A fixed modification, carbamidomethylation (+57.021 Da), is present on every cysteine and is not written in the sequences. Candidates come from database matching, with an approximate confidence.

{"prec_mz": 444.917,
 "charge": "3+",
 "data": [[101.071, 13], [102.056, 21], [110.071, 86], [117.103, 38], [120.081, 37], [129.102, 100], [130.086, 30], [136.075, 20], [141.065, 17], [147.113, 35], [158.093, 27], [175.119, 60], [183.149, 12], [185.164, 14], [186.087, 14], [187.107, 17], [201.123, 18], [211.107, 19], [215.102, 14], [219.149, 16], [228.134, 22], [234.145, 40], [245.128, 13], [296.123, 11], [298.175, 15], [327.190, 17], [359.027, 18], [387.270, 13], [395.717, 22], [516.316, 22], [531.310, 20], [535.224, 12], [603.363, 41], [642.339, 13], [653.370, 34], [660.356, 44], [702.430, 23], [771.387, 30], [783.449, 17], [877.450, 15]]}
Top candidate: KDVLSHHEVLR, probability 0.99
Molecular formula: C58H97N19O17
Monoisotopic mass: 1331.7310 Da
Backbone bonds with an ion: 6 of 10
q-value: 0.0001
Measured neutral mass: 1331.729 Da
Matched peaks: imm(E) (102.056), imm(H) (110.071), y1-NH3 (158.093), y1 (175.119), y5++ (327.190), y3 (387.270), y6++ (395.717), y4 (516.316), y5 (653.370), y7 (877.450)

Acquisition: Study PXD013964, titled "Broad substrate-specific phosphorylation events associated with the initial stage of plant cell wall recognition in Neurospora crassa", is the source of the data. Origin (species): Neurospora crassa. Conditions of this sample: strain: FGSC 2489; genotype: wild type; medium: Vogel's salts, pre-grown on 2% sucrose; treatment: glucomannodextrins; dose: 2 mM; time: 2 minute. Digestion protease: trypsin. Acquired on Q Exactive.